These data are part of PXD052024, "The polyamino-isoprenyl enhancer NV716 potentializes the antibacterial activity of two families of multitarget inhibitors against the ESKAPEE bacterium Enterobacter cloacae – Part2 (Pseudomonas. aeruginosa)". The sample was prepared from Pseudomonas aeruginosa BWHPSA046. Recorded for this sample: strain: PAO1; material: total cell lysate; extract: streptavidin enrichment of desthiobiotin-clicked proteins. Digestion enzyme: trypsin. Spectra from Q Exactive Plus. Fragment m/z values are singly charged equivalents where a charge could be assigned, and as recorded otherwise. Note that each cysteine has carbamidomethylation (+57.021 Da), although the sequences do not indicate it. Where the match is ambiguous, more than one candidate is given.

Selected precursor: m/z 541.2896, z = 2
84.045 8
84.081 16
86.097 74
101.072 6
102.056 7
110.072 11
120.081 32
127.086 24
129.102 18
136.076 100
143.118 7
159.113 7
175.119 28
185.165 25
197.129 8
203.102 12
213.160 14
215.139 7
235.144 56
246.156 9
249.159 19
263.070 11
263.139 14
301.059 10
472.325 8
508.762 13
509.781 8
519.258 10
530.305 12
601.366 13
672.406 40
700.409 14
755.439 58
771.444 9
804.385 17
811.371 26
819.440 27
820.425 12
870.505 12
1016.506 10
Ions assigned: 84.045 -> Imm-E-H2O; 86.097 -> Imm-L/I; 102.056 -> Imm-E; 136.076 -> Imm-Y; 175.119 -> y1; 235.144 -> a2; 246.156 -> y2; 263.139 -> b2; 472.325 -> y4; 601.366 -> y5; 672.406 -> y6; 755.439 -> y7-CH4SO; 819.440 -> y7
Leading candidate: YVM(ox)AELLAR - 0.99
Modified residues: oxidation on M3; Elemental formula: C48H80N12O14S; Matched intensity: 55%; Protein's organism: Pseudomonas aeruginosa; Neutral mass: 1080.565 Da